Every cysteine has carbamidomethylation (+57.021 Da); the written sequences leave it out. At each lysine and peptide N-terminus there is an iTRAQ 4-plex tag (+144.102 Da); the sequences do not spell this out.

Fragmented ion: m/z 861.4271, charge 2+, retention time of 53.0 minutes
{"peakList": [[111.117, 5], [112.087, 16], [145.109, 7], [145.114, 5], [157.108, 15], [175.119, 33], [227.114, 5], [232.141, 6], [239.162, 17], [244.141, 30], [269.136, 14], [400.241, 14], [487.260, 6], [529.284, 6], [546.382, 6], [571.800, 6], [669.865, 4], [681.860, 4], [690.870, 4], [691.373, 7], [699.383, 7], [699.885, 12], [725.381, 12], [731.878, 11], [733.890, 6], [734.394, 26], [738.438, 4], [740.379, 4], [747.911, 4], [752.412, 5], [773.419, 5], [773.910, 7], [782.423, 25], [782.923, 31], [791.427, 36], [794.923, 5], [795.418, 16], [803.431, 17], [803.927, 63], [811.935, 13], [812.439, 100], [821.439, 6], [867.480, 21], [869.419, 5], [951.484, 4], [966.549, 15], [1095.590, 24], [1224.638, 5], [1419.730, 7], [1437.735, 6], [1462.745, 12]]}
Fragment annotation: immonium R-NH3 = 112.087 | tag ion = 145.109 | y1-H2O = 157.108 | y1 = 175.119 | b1 = 232.141 | y2-H3PO4 = 244.141 | y3-H3PO4 = 400.241 | y4-H3PO4 = 529.284 | b9-H2O++ = 681.860 | b9++ = 690.870 | b9++ isotope = 691.373 | b10-H3PO4++ = 725.381 | b4 = 738.438 | prec-H3PO4++ = 812.439 | b5 = 867.480 | b6 = 966.549 | b7 = 1095.590 | b8 = 1224.638
Likeliest peptide: SFSKEVEERS(+79.97)R - very high
Chemical formula: C64[13C]6H117N20[15N]2O26P
Mass error: +0.4 ppm
Intensity explained: 45%
Bond coverage: 8 of 10
Protein match: Eukaryotic translation initiation factor 4 gamma 1 (Eif4g1, Q6NZJ6)
Protein's organism: Mus musculus
Residues the ladder does not order: F2-K4

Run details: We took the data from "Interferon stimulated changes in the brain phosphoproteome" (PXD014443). In terms of species, the sample is from Mus musculus. The study asks how type I interferon (IFN-α) changes protein phosphorylation in the brain. Primary mouse microglia and astrocytes were treated with IFN-α for 0, 5, 15 and 30 min, and cerebella of transgenic GIFN39 mice with brain-targeted IFN-α production were compared with wild-type mice. Conditions were multiplexed with isobaric labels, and peptides were split into phospho-enriched and non-phosphorylated populations with HILIC fractionation. Sample conditions: material: primary astrocytes; extract: singly phosphorylated peptides; fraction: 2. Cleavage enzyme: trypsin. Instrument: Q Exactive.